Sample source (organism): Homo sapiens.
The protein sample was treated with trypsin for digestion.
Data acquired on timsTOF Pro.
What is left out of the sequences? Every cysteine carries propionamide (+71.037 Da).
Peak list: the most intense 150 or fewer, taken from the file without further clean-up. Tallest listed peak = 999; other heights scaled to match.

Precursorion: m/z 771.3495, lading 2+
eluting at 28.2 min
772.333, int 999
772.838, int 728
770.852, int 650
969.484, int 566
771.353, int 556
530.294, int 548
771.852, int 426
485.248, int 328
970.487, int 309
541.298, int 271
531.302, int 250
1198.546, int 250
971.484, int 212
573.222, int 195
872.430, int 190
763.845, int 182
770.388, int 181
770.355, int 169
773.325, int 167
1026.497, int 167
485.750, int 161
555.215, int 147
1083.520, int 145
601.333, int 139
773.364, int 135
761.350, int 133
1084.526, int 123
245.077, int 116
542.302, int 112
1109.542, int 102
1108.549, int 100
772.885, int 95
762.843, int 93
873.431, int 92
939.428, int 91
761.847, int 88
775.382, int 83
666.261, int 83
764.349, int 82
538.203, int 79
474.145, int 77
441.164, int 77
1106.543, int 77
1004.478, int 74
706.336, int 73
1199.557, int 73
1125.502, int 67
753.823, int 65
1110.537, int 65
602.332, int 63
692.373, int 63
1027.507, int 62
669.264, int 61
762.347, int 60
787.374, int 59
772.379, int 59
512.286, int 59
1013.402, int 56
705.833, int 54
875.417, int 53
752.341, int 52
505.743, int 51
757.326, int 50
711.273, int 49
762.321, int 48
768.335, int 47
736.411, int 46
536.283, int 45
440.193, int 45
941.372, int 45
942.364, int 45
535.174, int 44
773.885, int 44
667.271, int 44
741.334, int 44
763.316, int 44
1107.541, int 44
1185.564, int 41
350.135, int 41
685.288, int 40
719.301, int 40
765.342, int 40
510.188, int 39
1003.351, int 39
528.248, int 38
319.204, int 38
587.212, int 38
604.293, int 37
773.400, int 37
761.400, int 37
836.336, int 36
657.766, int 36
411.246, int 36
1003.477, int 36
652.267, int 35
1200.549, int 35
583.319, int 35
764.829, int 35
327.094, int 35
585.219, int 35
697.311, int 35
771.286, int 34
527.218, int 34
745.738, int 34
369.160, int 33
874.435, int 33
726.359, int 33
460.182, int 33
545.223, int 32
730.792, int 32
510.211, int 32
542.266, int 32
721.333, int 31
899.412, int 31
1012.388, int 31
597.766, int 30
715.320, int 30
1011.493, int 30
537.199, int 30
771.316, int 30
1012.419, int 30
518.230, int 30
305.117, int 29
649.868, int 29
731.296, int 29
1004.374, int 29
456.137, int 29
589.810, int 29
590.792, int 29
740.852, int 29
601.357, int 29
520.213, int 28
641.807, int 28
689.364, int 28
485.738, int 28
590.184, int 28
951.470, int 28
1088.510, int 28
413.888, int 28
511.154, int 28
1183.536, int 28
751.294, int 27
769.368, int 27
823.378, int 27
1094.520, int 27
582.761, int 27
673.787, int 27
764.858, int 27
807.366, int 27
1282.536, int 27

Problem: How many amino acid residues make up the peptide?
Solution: 16 residues long.

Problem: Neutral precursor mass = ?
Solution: In daltons, 1540.684, from (m/z − 1.00728) × 2.

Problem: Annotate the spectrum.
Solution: 245.077 is b2; 319.204 is y3; 369.160 is internal PPC; 441.164 is b4-H2O; 485.248 is y10²⁺; 485.750 is y10²⁺ isotope; 512.286 is y6-H2O; 530.294 is y6; 531.302 is y6 isotope; 542.266 is y12²⁺; 545.223 is a6; 555.215 is b6-H2O; 573.222 is b6; 583.319 is y7-H2O; 601.333 is y7; 602.332 is y7 isotope; 652.267 is b7-H2O; 762.843 is prec-NH3²⁺; 771.353 is prec²⁺; 771.852 is prec²⁺ isotope; 775.382 is y8; 872.430 is y9; 873.431 is y9 isotope; 874.435 is y9 2nd isotope; 941.372 is b9; 951.470 is y10-H2O; 969.484 is y10; 970.487 is y10 isotope; 971.484 is y10 2nd isotope; 1012.419 is b10; 1026.497 is y11; 1027.507 is y11 isotope; 1083.520 is y12; 1084.526 is y12 isotope; 1198.546 is y13; 1199.557 is y13 isotope

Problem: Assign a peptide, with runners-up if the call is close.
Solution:
1. DEVDGGPPCAPGGTAK, 99%

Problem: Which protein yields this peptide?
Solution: Cell cycle control protein 50A (TMEM30A, Q9NV96), residues 9 to 24.

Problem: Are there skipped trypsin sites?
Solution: None.